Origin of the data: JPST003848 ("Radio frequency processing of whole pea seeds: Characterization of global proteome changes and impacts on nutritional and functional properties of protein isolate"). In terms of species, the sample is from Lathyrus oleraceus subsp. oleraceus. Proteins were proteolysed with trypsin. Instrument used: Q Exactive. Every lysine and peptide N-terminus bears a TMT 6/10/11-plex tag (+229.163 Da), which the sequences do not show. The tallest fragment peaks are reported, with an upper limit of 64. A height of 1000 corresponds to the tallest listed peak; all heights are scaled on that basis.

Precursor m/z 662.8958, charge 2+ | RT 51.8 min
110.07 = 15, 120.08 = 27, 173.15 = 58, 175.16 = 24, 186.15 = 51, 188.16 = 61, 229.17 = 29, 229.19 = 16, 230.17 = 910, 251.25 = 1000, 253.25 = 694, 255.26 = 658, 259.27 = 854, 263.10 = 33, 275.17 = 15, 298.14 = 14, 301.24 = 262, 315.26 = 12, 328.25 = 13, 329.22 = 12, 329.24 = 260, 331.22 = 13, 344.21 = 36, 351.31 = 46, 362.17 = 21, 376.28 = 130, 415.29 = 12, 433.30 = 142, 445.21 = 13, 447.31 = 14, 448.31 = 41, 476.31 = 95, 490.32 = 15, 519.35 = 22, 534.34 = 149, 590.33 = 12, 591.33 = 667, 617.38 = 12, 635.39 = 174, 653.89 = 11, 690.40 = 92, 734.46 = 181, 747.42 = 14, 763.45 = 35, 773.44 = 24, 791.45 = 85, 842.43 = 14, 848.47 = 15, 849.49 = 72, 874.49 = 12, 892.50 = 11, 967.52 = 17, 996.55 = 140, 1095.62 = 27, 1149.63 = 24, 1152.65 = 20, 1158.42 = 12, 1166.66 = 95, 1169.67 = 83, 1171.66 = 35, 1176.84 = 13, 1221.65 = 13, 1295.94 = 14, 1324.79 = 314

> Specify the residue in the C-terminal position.
Lysine [K].

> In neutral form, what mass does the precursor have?
Neutral mass: 1323.777 Da; formula: (m/z − 1.00728) × 2.

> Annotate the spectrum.
230.17,whole tag
591.33,b3
1324.79,parent
301.24,a1
329.24,b1
734.46,y5
635.39,y4
534.34,y3
433.30,y2
996.55,y7
376.28,y1
476.31,b2
690.40,b4
791.45,b5
849.49,y6
448.31,a2
763.45,a5
120.08,imm(F)
773.44,b5-H2O
362.17,internal FDV
874.49,b6-H2O
617.38,y4-H2O
415.29,y2-H2O
892.50,b6
653.89,parent-H2O 2+

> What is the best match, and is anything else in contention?
VFDVTTGK 99%